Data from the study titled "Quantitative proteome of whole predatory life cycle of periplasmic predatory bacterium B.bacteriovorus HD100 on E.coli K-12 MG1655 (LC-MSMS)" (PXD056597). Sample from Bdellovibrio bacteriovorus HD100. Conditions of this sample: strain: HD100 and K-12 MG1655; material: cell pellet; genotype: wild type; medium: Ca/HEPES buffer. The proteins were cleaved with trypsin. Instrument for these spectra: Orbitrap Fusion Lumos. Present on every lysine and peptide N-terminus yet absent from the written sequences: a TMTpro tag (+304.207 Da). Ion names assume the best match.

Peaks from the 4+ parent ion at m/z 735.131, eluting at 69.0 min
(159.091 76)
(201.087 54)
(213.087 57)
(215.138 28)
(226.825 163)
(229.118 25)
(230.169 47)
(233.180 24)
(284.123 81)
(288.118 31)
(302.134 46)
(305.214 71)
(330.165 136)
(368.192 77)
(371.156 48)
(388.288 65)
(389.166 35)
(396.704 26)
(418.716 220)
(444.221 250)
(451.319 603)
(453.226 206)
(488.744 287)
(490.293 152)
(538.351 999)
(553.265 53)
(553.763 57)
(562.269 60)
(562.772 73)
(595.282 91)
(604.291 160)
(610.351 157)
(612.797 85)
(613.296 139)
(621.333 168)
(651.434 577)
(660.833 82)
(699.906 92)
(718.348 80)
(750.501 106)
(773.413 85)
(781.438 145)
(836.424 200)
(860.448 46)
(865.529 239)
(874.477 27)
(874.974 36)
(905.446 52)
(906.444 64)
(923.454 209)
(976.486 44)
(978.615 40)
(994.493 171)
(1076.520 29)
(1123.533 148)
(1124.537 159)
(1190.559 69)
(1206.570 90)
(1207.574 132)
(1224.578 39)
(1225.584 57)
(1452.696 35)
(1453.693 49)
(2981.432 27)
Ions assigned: 159.091: imm. W, 305.214: whole tag, 451.319: y1+, 610.351: b3+, 621.333: y10+++, 699.906: y7++, 773.413: b4+, 781.438: y8++, 860.448: b5+, 874.477: y9++, 874.974: y9++ isotope, 1076.520: b7+, 1190.559: b8+
Candidate: TGFYSSENWYEDDKGVK
Estimated confidence: 0.99
PTMs: only the fixed ones | Formula: C115[13C]21H200N24[15N]6O41 | Calculated mass: 2936.5014 Da | Matched intensity: 20% | Backbone bonds with an ion: 8 of 16 | Protein match: Prolyl oligopeptidase family protein (Bd3466, Q6MHS4) | Position in protein: 263-279 | Organism: Bdellovibrio bacteriovorus | Residues whose order the peaks leave open: T1-F3, S6-E7, E11-V16
Probable second peptide in the scan: GQMNTSAETIDVLSK/3 at m/z 734.74, with 490.293: b2+, 538.351: y2+, 651.434: y3+, 750.501: y4+, 836.424: b5+, 865.529: y5+, 923.454: b6+, 978.615: y6+, 994.493: b7+, 1123.533: b8+, 1224.578: b9+, 1452.696: b11+